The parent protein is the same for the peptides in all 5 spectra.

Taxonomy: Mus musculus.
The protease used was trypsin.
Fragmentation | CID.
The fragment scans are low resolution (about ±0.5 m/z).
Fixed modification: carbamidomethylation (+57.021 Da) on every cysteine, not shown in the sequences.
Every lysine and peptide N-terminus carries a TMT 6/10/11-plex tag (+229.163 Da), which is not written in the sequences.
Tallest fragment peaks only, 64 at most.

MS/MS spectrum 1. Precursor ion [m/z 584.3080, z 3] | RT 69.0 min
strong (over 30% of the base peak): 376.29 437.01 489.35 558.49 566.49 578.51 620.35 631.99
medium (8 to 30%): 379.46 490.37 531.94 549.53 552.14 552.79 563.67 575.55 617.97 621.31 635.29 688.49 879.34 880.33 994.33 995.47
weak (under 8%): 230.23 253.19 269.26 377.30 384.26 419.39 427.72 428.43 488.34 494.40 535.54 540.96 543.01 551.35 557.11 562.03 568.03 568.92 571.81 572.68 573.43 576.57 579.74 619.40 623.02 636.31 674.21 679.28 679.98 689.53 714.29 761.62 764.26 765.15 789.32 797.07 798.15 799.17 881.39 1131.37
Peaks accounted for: 376.29 = y1 +K, 489.35 = y2 +I, 620.35 = y3 +M, 379.46 = y4++ +H, 437.01 = y5++ +D, 494.40 = y6++ +D, 558.49 = y7++ +E, 635.29 = b3 +YLE, 764.26 = b4 +E, 879.34 = b5 +D, 994.33 = b6 +D, 1131.37 = b7 +H, 566.49 = b7++, 631.99 = b8++ +M, 688.49 = b9++ +I, 427.72 = y5-H2O++, 488.34 = b2-H2O, 578.51 = prec-H2O+++, 377.30 = y1 13C, 490.37 = y2 13C, 621.31 = y3 13C, 636.31 = b3 13C, 880.33 = b5 13C, 995.47 = b6 13C
Match: YLEEDDHMIK
Posterior probability: 0.99
Not ruled out: none close

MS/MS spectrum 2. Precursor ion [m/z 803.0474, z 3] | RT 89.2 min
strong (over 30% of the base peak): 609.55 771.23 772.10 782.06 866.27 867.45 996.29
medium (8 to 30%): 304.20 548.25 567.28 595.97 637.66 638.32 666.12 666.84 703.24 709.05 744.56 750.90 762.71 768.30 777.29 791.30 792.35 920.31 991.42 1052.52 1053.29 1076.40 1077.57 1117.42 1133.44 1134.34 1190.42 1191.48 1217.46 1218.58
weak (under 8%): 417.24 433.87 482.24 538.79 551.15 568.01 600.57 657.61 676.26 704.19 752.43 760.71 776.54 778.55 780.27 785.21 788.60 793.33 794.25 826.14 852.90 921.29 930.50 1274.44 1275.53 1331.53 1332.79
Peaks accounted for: 417.24 = y3 +LER, 548.25 = y4 +M, 676.26 = y5 +Q, 791.30 = y6 +D, 920.31 = y7 +E, 991.42 = y8 +A, 1217.46 = y10 +PE, 609.55 = y10++, 1274.44 = y11 +G, 637.66 = y11++, 1331.53 = y12 +G, 666.12 = y12++, 771.23 = y14++ +PL, 852.90 = y15++ +Y, 703.24 = b4, 1076.40 = b7 +YPL, 1133.44 = b8 +G, 567.28 = b8++, 1190.42 = b9 +G, 595.97 = b9++, 709.05 = b11++ +PE, 744.56 = b12++ +A, 930.50 = b15++ +EDQ, 996.29 = b16++ +M, 1052.52 = b17++ +L, 1117.42 = b18++ +E, 762.71 = y14-NH3++ or y14-H2O++, 866.27 = b5 or b14++, 704.19 = b4 13C, 792.35 = y6 13C, 1077.57 = b7 13C, 1134.34 = b8 13C, 1191.48 = b9 13C
Match: EESQYPLGGPEAEDQMLER
Posterior probability: 0.99
Not ruled out: none close

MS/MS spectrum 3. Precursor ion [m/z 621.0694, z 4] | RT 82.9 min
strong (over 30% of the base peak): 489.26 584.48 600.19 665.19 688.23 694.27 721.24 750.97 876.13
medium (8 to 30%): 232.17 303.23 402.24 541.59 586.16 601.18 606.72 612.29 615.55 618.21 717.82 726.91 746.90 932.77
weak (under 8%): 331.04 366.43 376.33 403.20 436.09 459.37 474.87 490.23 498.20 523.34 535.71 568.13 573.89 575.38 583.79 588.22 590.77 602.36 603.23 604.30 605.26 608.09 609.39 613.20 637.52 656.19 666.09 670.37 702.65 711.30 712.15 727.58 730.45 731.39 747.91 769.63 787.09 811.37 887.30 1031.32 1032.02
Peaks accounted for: 232.17 = y2 +GR, 303.23 = y3 +A, 402.24 = y4 +V, 489.26 = y5 +S, 618.21 = y6 +E, 731.39 = y7 +L, 746.90 = b11++, 811.37 = b12++ +E, 541.59 = b12+++, 876.13 = b13++ +E, 584.48 = b13+++, 932.77 = b14++ +L, 665.19 = b15+++ +E, 694.27 = b16+++ +S, 750.97 = b18+++ +VA, 403.20 = y4 13C, 490.23 = y5 13C
Match: HEAEVQRDNLAEELESVAGR
Posterior probability: 0.99
Not ruled out: none close

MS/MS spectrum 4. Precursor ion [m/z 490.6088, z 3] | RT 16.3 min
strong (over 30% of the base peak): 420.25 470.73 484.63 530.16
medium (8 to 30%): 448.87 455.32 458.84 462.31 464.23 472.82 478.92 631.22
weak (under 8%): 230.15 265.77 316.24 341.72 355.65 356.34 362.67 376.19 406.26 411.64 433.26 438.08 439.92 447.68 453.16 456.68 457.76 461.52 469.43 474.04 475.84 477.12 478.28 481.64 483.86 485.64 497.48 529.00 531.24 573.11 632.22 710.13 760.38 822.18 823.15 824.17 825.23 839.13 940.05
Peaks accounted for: 376.19 = y1 +K, 433.26 = y2 +G, 530.16 = y3 +P, 265.77 = y3++, 631.22 = y4 +T, 316.24 = y4++, 760.38 = y5 +E, 448.87 = y6++ +H, 458.84 = b2 +TQ, 573.11 = b3 +N, 710.13 = b4 +H, 355.65 = b4++, 420.25 = b5++ +E, 470.73 = b6++ +T, 484.63 = prec-H2O+++, 531.24 = y3 13C, 632.22 = y4 13C
Match: TQNHETPGK
Posterior probability: 0.99
Not ruled out: none close

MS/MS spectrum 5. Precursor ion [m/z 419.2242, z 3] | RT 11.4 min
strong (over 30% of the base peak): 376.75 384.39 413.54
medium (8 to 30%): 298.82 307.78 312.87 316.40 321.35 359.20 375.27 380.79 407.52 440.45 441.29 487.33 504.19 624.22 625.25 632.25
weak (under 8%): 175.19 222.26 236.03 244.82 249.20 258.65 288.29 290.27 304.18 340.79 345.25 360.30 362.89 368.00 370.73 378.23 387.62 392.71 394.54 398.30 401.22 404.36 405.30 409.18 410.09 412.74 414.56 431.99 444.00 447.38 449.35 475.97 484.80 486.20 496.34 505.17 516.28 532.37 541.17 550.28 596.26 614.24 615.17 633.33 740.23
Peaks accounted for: 175.19 = y1 +R, 375.27 = y3 +SL, 504.19 = y4 +E, 632.25 = y5 +Q, 449.35 = y7++ +QH, 359.20 = b1 +E, 487.33 = b2 +Q, 624.22 = b3 +H, 312.87 = b3++, 376.75 = b4++ +Q, 484.80 = b6++ +ES, 307.78 = y5-H2O++, 413.54 = prec-H2O+++, 360.30 = b1 13C, 505.17 = y4 13C, 625.25 = b3 13C, 633.33 = y5 13C
Match: EQHQESLR
Posterior probability: 0.99
Not ruled out: none close

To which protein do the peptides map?
Nestin (Nes, Q6P5H2).